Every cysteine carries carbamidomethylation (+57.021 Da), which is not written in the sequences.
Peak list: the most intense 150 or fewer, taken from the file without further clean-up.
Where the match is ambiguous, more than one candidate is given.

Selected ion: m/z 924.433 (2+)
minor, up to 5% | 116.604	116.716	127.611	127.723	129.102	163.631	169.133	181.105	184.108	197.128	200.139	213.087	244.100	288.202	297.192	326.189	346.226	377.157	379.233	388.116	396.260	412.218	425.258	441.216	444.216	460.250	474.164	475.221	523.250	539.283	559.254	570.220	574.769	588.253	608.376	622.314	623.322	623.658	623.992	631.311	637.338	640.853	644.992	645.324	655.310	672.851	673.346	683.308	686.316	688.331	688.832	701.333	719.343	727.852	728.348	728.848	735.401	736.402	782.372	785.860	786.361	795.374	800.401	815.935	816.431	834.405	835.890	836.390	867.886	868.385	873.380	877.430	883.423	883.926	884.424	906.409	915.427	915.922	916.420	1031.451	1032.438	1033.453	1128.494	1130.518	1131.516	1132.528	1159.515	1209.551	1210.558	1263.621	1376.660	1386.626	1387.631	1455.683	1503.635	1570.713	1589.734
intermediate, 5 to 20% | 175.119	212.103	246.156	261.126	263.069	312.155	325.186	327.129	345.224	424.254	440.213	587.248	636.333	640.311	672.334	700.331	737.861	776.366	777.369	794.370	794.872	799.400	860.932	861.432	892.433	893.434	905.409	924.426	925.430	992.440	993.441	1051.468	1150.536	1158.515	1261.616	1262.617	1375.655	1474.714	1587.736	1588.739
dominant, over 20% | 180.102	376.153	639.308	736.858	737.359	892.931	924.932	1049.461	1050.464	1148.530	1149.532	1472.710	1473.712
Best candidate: unknown
Neutral mass: 1846.851 Da

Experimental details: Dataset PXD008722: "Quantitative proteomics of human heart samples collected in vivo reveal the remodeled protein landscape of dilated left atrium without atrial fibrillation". The sample was prepared from Homo sapiens. Experimental condition: material: right atrium biopsy; clinical group: mitral valve regurgitation; fraction: 9. The enzyme used for digestion was trypsin. Mass spectrometer: Q Exactive. Fragmentation method: HCD.